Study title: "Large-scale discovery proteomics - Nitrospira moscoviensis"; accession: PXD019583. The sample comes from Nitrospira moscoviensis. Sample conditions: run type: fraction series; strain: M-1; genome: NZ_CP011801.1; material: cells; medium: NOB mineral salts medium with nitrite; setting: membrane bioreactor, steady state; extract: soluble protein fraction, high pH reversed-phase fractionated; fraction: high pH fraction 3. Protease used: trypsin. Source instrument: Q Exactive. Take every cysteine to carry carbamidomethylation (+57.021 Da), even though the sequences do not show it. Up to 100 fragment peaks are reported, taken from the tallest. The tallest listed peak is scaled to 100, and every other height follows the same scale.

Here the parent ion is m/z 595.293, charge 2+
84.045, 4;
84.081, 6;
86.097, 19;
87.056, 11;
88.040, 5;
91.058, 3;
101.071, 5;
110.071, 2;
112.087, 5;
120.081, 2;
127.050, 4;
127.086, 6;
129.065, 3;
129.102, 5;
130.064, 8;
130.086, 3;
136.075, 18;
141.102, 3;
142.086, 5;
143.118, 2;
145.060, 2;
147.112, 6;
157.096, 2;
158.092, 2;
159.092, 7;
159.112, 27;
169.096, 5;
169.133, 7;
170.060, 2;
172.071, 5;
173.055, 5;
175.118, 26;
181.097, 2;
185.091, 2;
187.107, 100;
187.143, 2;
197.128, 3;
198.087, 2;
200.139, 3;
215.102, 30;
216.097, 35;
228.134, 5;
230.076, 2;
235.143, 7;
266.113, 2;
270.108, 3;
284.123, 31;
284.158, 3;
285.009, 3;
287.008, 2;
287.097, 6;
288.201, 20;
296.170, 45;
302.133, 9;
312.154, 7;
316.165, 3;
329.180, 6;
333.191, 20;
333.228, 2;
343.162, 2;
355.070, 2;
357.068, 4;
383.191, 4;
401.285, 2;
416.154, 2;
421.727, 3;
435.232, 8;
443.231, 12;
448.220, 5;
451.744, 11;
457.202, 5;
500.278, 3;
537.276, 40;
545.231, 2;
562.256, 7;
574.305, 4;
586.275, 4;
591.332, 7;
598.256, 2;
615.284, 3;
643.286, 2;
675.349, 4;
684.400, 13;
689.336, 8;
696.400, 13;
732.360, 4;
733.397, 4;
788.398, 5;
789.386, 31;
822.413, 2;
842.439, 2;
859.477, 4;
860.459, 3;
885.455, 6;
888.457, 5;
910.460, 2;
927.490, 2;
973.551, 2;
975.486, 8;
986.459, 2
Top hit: DVSVGGINDWK, 0.99
Modified residues: none
Elemental formula: C52H80N14O18
Theoretical neutral mass: 1188.5775 Da
Cleavages seen: 9 of 10
Organism: Nitrospira moscoviensis
Observed mass: 1188.571 Da
Residues the ladder does not order: D1-V2
Annotation: y1 (147.112), y2 (333.191), y3 (448.220), y4 (562.256), y5 (675.349), y6 (732.360), y7 (789.386), y8 (888.457), y9 (975.486), b2 (215.102), b3 (302.133), y1-H2O (129.102), y1-NH3 (130.086), y2-NH3 (316.165), y4-NH3 (545.231), b3-H2O (284.123), b4-H2O (383.191), a1 (88.040), a2 (187.107), int GGI (228.134), int IND (343.162), int NDW (416.154), immonium K-NH3 (84.081), immonium L/I (86.097), immonium N (87.056), immonium W (159.092)